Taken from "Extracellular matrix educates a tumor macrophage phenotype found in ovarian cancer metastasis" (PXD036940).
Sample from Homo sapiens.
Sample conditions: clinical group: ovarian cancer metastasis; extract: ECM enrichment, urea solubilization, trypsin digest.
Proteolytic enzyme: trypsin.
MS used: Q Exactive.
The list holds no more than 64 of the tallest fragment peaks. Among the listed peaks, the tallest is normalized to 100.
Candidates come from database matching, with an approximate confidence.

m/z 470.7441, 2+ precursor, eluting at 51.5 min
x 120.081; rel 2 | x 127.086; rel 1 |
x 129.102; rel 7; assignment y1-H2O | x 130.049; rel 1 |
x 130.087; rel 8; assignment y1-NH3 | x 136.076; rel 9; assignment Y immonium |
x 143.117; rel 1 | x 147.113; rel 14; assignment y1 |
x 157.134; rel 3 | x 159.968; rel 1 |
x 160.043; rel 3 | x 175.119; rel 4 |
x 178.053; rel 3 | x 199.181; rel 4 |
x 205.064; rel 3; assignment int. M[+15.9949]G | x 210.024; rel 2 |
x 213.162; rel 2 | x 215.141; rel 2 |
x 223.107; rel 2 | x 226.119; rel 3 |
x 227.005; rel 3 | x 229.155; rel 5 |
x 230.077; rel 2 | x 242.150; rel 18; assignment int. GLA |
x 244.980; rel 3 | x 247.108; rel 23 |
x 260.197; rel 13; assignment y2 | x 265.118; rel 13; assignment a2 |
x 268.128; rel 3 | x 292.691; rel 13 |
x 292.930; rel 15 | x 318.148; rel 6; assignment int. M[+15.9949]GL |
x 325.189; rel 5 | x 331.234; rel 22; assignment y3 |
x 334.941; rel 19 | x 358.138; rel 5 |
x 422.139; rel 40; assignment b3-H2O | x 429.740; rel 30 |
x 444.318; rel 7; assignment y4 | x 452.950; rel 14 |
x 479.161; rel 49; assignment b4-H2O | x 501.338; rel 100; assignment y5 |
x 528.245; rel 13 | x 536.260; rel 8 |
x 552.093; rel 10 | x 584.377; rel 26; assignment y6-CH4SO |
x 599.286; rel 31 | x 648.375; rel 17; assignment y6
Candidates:
1) EYM[+15.9949]GLAIK	firm, 99%
Error: +0.1 ppm | Explained intensity: 59% | Bond coverage: 6 of 7 | Source protein: Laminin subunit alpha-4 (LAMA4, Q16363) | Position in protein: 893-900 | Organism: Homo sapiens | Neutral mass: 939.474 Da | Residues the ladder does not order: E1-Y2